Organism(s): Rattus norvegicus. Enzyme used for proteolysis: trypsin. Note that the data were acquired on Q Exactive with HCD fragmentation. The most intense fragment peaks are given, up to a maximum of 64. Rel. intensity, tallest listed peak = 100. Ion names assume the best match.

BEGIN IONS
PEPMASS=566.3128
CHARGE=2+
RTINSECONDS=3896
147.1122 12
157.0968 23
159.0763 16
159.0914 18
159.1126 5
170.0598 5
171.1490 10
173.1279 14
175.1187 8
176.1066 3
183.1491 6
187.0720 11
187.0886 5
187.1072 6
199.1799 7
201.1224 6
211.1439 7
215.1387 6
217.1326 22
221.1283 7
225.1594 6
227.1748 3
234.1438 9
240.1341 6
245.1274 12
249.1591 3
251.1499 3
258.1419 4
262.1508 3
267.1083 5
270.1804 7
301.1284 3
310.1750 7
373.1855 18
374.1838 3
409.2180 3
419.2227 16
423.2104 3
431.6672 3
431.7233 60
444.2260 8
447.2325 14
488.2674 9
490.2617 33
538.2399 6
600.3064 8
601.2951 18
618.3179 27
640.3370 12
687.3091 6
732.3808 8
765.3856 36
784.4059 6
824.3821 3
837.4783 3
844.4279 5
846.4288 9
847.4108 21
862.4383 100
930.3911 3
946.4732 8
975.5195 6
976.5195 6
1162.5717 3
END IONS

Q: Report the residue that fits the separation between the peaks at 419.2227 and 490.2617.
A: Spacing 71.0390 -> alanine (A), residue mass 71.0371.

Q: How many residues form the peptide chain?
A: Peptide length = 11 residues.

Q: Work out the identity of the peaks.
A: 147.1122: y1, 419.2227: y4, 490.2617: y5, 618.3179: y6, 765.3856: y7, 862.4383: y8, 431.7233: y8(2+), 975.5195: y9, 488.2674: y9(2+), 157.0968: b2, 270.1804: b3, 258.1419: y2-NH3, 600.3064: y6-H2O, 601.2951: y6-NH3, 844.4279: y8-H2O, 423.2104: y8-NH3(2+), 183.1491: internal-LP-CO, 211.1439: internal-LP, 217.1326: internal-PF-CO, 245.1274: internal-PF, 373.1855: internal-PFQ, 444.2260: internal-PFQA, 976.5195: y9 M+1

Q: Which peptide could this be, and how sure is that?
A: GVLPFQAGSQK
How sure: 0.99
Alternative assignments: nothing close
Probably co-isolated: DAVDWVHYK (2+), giving 187.0720: b2, 310.1750: y2, 447.2325: y3, 732.3808: y5, 847.4108: y6, 946.4732: y7